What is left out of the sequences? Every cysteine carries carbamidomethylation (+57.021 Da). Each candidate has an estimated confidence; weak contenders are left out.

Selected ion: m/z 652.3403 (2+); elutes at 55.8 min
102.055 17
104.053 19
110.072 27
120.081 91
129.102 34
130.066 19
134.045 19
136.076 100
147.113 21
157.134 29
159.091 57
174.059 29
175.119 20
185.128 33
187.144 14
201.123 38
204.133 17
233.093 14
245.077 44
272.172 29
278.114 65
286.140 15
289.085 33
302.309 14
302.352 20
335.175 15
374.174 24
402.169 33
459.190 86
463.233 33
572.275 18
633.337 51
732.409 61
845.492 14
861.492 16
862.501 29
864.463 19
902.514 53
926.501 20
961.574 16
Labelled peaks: {"104.053": "immonium M", "129.102": "y1-H2O", "147.113": "y1", "174.059": "b1", "204.133": "y2", "286.140": "DIG internal", "289.085": "b2", "335.175": "y3", "374.174": "a3", "402.169": "b3", "459.190": "b4", "463.233": "y5", "572.275": "b5", "633.337": "y7", "732.409": "y8", "845.492": "y9", "902.514": "y10"}
Match: [+42.0106]-MDIGIVGLGAMGK
Confidence in the match: 99%
Modifications: acetylation on the N-terminus
Elemental formula: C56H98N14O17S2
Precursor error: -1.2 ppm
Matched intensity: 43%
Bond coverage: 10 of 12
Observed mass: 1302.666 Da
Residues the ladder does not order: G7-L8, G9-A10

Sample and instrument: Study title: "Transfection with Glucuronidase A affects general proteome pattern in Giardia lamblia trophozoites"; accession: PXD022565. The sample was taken from Giardia duodenalis assemblage B. Conditions of this sample: strain: WBC6; material: trophozoites; genotype: wild type (untransfected); medium: modified TYI-S-33. Proteins were digested with trypsin. Instrument and fragmentation method: Q Exactive HF, HCD.